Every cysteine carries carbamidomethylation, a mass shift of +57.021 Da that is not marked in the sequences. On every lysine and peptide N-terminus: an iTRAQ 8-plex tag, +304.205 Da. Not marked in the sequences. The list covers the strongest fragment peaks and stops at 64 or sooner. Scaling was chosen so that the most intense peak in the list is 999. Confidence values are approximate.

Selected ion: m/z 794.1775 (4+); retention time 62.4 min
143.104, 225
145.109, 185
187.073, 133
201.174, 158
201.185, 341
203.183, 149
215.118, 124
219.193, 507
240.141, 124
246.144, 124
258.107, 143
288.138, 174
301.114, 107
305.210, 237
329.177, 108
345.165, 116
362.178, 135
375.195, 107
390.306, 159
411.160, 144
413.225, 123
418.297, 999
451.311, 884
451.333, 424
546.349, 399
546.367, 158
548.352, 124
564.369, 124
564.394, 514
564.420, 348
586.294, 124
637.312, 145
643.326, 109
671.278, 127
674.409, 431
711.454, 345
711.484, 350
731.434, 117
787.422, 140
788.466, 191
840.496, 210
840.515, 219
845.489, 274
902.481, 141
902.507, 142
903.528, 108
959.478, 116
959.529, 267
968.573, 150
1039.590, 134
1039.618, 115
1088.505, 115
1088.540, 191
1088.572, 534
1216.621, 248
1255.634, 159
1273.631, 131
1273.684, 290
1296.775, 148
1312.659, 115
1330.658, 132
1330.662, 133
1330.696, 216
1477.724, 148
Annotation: y1 +K (451.311), y2 +L (564.394), y3 +F (711.484), y4 +E (840.515), y5 +Q (968.573), y6 +A (1039.618), b1 +L (418.297), b2 +Q (546.349), b3 +Q (674.409), b4 +G (731.434), b5 +G (788.466), b6 +G (845.489), b7 +G (902.507), b8 +G (959.529), b9 +E (1088.572), b10 +Q (1216.621), b11 +G (1273.631), b12 +G (1330.662), b13 +F (1477.724), b11-H2O (1255.634), b12-H2O (1312.659), a1 (390.306), internal-GE (187.073), internal-EQ (258.107), internal-GMV (288.138), internal-GGGE (301.114), cleaved tag (305.210)
Peptide: LQQGGGGGEQGGFLGMVGSLAQEFLK
Match probability: 0.99
Theoretical neutral mass: 3172.6800 Da | Bonds covered: 19 of 25 | Measured neutral mass: 3172.681 Da | Order taken from the database: L14-L20

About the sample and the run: Material from Arachis hypogaea was analysed. Conditions of this sample: run type: fraction series; material: shell; extract: high-pH reversed-phase peptide fraction; itraq channels: mixed treatment conditions. Proteolysis was carried out with trypsin. The instrument used was TripleTOF 5600.